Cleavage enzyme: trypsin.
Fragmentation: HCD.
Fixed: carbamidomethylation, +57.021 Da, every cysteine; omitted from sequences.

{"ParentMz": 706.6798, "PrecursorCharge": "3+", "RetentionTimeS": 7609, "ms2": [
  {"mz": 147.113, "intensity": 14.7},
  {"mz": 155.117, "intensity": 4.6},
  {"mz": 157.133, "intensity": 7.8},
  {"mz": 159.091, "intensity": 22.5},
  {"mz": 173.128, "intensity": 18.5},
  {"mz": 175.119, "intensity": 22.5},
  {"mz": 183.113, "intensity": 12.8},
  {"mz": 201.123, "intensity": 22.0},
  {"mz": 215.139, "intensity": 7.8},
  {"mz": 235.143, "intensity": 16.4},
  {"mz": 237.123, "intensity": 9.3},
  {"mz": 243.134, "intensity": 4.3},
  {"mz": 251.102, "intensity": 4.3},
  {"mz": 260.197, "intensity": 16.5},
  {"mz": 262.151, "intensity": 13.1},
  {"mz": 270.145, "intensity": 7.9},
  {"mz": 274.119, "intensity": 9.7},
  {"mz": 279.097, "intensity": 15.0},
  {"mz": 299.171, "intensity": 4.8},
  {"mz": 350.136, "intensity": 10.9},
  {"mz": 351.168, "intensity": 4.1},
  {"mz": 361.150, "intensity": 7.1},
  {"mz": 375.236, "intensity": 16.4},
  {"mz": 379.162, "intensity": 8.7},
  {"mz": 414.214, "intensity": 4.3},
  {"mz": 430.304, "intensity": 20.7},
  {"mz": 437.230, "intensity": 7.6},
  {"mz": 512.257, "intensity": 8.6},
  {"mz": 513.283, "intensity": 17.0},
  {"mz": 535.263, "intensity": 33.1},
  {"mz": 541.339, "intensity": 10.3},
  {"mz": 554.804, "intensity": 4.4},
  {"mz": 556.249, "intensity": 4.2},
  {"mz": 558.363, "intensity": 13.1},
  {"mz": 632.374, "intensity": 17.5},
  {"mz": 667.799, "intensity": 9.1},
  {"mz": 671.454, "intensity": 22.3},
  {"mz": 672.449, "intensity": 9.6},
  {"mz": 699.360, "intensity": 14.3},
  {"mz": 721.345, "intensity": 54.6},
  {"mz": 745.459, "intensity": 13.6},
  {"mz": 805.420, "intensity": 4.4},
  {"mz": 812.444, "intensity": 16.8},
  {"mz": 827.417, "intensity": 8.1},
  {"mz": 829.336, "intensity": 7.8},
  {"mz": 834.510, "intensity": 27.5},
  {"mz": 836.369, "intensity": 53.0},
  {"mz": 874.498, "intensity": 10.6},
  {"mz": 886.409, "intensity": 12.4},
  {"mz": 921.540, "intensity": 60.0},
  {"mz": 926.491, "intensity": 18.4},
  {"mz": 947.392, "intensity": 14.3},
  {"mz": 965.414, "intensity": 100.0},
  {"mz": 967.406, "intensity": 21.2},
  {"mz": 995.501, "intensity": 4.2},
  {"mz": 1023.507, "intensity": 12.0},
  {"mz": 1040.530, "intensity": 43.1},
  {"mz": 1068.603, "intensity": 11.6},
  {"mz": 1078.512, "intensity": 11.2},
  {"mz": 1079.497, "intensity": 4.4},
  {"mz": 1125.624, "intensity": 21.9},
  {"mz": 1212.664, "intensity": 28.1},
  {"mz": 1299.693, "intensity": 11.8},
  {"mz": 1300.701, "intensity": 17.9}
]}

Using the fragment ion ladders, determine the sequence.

The 3+ precursor at m/z 706.6798 corresponds to a neutral mass of 2117.018 Da.

The y series is read from the C-terminus and starts from water plus a proton (19.018):
y1 175.119: +156.101 = R
y2 262.151: +87.032 = S
y3 375.236: +113.085 = L/I
y4 535.263: +160.027 = C(+57.02)
y5 721.345: +186.082 = W
y6 836.369: +115.024 = D
y7 965.414: +129.045 = E
Subtract the last y ion from the whole peptide (MH+): 1152.61 = a gap (residues unknown)

Here is the b series, read from the N-terminus and starting from a proton (1.007):
b? 513.283: +512.276 = a gap (residues unknown)
b? 699.360: +186.077 = W
b? 812.444: +113.084 = L/I
b? 926.491: +114.047 = N
b? 1040.530: +114.039 = N

Given the precursor mass, the b ion at 1040.530 and the y ion at 965.414 break bonds that are 113.09 apart: L/I

These singly charged ions give only part of the sequence: [gap 512.276]WLNNLEDWCLSR. Mass does not tell L from I, so L stands for either.

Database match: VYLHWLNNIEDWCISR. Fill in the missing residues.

The gap of 512.276 is VYLH, calculated 512.275.
Whole peptide: calculated 2117.015 Da, measured 2117.018.

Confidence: 99%
Matched peaks: 965.41 is y7, 721.35 is y5, 836.37 is y6, 1040.53 is b8, 535.26 is y4, 159.09 is W immonium, 175.12 is y1, 201.12 is int(IS), 173.13 is int(IS-CO), 926.49 is b7, 513.28 is b4, 812.44 is b6, 375.24 is y3, 235.14 is a2, 699.36 is b5, 262.15 is y2, 183.11 is int(IS-H2O), 1023.51 is b8-NH3, 512.26 is b8-NH3 2+, 215.14 is int(IE-CO), 437.23 is int(LHW), 243.13 is int(IE), 414.21 is int(YLH)